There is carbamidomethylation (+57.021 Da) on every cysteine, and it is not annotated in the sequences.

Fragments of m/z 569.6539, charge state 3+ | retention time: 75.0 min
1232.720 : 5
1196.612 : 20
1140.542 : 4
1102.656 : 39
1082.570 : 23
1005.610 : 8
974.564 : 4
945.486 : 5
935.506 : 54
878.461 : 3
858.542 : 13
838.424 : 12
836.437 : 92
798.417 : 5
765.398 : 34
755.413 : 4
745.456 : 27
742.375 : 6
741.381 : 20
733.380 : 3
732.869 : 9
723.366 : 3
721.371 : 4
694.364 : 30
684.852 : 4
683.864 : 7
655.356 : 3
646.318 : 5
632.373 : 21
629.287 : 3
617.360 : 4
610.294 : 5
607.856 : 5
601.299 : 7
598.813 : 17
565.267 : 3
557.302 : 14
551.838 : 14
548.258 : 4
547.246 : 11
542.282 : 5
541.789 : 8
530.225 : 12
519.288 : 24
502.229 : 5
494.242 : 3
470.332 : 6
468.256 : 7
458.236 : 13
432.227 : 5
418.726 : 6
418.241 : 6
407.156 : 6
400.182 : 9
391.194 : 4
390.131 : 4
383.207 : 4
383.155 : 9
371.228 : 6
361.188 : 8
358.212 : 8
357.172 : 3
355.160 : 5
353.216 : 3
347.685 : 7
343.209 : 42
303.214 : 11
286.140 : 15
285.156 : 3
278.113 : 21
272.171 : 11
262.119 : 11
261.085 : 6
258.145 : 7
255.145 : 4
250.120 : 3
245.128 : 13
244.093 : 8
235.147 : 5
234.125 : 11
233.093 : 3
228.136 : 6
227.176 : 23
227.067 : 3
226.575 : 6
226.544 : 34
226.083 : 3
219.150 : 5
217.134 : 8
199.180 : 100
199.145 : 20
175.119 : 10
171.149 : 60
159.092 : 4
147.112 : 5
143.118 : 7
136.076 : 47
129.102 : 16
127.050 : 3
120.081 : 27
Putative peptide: ILNGINFVAAHVDAPR (fairly confident, 90%)
Precursor mass error: +7.9 ppm
Explained intensity: 48%
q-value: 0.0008
Protein match: M18 family aminopeptidase (CBS1_02125, A0ABX5QQN0)
Position in protein: 78-93
Precursor neutral mass: 1705.940 Da
Interpreted peaks: 120.081 -> immonium F, 175.119 -> y1, 199.180 -> a2, 227.176 -> b2, 228.136 -> LN internal, 234.125 -> NF-CO internal, 255.145 -> y2-NH3, 262.119 -> NF internal, 272.171 -> y2, 285.156 -> LNG internal, 286.140 -> VDA internal, 343.209 -> y3, 347.685 -> y6++, 361.188 -> NFV internal, 383.207 -> y7++, 418.726 -> y8++, 432.227 -> GINF internal, 458.236 -> y4, 468.256 -> y9++, 541.789 -> y10++, 557.302 -> y5, 598.813 -> y11++, 655.356 -> y12++, 683.864 -> y13++, 694.364 -> y6, 755.413 -> b7-NH3, 765.398 -> y7, 836.437 -> y8, 935.506 -> y9, 1082.570 -> y10, 1196.612 -> y11

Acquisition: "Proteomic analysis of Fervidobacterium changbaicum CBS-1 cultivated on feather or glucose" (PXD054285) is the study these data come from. The sample analysed here came from Fervidobacterium changbaicum. Protein cleavage by trypsin. Note that the instrument was Orbitrap Exploris 480.